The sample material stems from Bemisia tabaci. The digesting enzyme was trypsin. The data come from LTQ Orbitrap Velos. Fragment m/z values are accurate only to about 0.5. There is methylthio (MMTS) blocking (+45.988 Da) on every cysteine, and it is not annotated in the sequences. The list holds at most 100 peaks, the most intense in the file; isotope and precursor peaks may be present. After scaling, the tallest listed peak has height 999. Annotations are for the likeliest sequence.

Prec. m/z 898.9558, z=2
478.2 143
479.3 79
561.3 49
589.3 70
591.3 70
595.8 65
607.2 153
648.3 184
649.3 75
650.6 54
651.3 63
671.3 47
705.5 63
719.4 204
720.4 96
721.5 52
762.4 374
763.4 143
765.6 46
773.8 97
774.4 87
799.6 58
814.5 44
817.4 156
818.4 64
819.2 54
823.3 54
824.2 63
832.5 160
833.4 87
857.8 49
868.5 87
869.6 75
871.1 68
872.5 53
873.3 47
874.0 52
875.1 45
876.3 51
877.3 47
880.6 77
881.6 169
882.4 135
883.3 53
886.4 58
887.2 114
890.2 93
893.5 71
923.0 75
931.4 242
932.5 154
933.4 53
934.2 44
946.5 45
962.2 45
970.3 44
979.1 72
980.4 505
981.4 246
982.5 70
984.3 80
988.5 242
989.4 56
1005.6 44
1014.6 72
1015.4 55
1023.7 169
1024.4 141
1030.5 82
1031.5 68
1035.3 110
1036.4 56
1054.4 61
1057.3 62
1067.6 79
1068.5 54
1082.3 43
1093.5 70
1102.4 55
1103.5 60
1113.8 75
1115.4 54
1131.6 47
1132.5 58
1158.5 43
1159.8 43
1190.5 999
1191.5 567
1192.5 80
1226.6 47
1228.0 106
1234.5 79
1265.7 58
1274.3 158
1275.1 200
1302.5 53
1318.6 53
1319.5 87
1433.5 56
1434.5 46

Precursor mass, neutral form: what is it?
Neutral mass = 2 × (m/z − 1.00728) = 1795.897 Da.

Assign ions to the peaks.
[(478.2, "y4"), (591.3, "y5 +L"), (705.5, "y6 +N"), (762.4, "y7 +G"), (893.5, "y8 +M"), (980.4, "y9 +S"), (1093.5, "y10 +I"), (1190.5, "y11 +P"), (1318.6, "y12 +Q"), (773.8, "y14++ +LD"), (607.2, "b5"), (817.4, "b7 +PI"), (1035.3, "b9 +SM"), (1319.5, "b12 +GNL"), (589.3, "b5-H2O"), (886.4, "b8-H2O"), (1302.5, "b12-NH3"), (890.2, "parent-H2O++"), (763.4, "y7 iso1"), (818.4, "b7 iso1"), (981.4, "y9 iso1"), (1036.4, "b9 iso1"), (1191.5, "y11 iso1")]

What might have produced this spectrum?
SYLDQPISMGNLGFVR - 0.99